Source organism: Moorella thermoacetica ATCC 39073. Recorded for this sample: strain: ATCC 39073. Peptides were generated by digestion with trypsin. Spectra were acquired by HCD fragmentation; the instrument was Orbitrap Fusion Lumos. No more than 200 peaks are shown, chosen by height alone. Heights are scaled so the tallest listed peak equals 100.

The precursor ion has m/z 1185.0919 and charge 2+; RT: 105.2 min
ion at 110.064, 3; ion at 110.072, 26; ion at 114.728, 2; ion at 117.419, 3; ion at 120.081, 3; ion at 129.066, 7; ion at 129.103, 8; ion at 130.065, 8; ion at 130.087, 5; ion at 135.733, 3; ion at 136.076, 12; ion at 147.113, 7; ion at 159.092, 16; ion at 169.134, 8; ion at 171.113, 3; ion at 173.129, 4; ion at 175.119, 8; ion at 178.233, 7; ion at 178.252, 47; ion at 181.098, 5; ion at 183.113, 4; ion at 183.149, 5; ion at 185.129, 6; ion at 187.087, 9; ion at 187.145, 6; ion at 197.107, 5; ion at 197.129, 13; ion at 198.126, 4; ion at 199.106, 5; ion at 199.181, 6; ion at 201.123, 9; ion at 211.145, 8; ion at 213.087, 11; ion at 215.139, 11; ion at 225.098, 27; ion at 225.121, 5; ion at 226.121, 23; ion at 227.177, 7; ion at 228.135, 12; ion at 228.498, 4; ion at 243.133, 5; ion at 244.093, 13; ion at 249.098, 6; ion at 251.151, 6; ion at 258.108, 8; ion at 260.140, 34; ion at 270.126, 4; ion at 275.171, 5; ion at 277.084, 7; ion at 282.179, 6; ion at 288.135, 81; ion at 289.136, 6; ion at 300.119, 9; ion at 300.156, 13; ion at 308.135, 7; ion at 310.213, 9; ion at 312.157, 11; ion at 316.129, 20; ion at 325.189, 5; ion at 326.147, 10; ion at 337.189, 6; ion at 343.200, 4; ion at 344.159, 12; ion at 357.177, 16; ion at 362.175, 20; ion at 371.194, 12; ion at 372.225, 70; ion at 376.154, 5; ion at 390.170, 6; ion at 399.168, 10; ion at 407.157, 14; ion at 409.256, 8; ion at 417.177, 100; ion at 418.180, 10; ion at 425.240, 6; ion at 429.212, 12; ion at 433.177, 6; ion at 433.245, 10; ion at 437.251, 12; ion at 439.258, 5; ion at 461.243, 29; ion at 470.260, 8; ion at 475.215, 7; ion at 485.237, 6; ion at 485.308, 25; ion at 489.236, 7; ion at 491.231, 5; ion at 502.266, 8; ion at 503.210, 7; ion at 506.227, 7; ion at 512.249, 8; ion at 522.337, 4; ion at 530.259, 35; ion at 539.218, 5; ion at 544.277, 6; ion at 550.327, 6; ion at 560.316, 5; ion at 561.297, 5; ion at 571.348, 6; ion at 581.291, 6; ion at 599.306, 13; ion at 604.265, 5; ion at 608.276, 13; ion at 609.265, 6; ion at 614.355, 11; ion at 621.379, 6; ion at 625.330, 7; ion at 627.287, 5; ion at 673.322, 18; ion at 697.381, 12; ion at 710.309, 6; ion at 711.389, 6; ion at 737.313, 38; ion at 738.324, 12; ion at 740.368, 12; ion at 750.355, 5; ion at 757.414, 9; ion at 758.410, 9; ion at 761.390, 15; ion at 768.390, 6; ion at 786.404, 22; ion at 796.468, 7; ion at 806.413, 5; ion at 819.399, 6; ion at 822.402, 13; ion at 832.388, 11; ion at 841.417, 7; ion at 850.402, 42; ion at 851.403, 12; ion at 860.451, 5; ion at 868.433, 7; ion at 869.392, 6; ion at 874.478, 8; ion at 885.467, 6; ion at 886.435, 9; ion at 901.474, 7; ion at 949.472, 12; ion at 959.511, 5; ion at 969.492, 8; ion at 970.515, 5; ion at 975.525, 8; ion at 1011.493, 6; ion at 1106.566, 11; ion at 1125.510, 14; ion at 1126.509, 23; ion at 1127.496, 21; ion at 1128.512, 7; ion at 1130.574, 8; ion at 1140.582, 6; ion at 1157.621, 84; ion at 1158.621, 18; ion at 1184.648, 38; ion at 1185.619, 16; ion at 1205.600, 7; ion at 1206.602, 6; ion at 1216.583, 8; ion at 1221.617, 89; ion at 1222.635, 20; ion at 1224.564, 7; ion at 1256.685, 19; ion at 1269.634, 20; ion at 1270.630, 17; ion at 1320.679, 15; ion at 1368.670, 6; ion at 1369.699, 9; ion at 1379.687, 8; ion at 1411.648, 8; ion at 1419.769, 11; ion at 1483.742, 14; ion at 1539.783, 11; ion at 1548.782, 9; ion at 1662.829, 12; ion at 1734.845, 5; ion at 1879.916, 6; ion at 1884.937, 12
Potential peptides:
- TWEILNEYVPTYVM(ox)ELPQK (very high)
Mods: oxidation on M14; Precursor error: +1.3 ppm; Intensity explained: 44%; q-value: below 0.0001
Peak annotations: b3 417.18 | y10 1221.62 | y10-64 1157.62 | b2 288.14 | y3 372.23 | int. PTYVM(ox)E 737.31 | b4 530.26 | a2 260.14 | int. YVPT 461.24 | y4 485.31 | y11-64 1256.69 | y10-64 isotope 1158.62 | int. LNE 357.18 | W immonium 159.09 | y11 1320.68 | y6 761.39 | int. NEY 407.16 | y12 1483.74 | int. PTYVM(ox) 608.28 | int. WEI 429.21 | b6-17 740.37 | y14-64 1662.83 | Y immonium 136.08 | y9-18 1106.57 | y5 614.36 | b3 isotope 418.18 | b3-18 399.17 | b7 886.44 | b9-18 1130.57 | int. EILN 470.26 | a4 502.27 | y1-18 129.10 | b4-18 512.25 | int. EYVP 489.24 | y1 147.11 | b5-18 625.33 | b7-18 868.43 | int. NEYV 506.23 | b7-17 869.39 | int. M(ox)EL 390.17 | b2 isotope 289.14 | y7 860.45 | int. VM(ox)E 376.15 | y2 275.17 | int. YVM(ox)E 539.22 | y1-17 130.09 | b2-18 270.13